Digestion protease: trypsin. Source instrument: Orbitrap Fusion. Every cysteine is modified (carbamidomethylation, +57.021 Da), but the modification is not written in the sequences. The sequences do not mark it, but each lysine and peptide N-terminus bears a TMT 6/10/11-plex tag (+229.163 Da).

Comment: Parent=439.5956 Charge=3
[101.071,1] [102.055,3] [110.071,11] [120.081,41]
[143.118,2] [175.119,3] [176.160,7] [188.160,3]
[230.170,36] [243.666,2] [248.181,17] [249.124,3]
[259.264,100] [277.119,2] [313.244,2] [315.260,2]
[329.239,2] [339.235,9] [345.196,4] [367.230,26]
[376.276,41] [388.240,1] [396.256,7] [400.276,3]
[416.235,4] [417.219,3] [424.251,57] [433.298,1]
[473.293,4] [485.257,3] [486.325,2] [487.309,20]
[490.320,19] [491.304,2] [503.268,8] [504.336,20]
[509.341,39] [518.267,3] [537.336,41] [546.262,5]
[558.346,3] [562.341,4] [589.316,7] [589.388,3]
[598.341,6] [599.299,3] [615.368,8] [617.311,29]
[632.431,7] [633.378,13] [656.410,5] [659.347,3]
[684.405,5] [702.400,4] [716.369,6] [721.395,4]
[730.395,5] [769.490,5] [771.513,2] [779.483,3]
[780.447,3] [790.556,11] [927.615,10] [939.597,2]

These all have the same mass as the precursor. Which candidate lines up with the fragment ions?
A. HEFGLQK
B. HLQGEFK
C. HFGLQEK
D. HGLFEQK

The peptide is HGLFEQK (D).

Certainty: near certain, 99%
Peak assignments: Imm-Q at 101.07, Imm-E at 102.06, Imm-H at 110.07, Imm-F at 120.08, intact tag at 230.17, int. FE-CO at 249.12, int. FE at 277.12, a1 at 339.24, b1 at 367.23, y1 at 376.28, a2 at 396.26, b2 at 424.25, y2-H2O at 486.33, y2-NH3 at 487.31, y2 at 504.34, a3 at 509.34, b3 at 537.34, y3-H2O at 615.37, y3 at 633.38, a4 at 656.41, b4 at 684.41, y4 at 780.45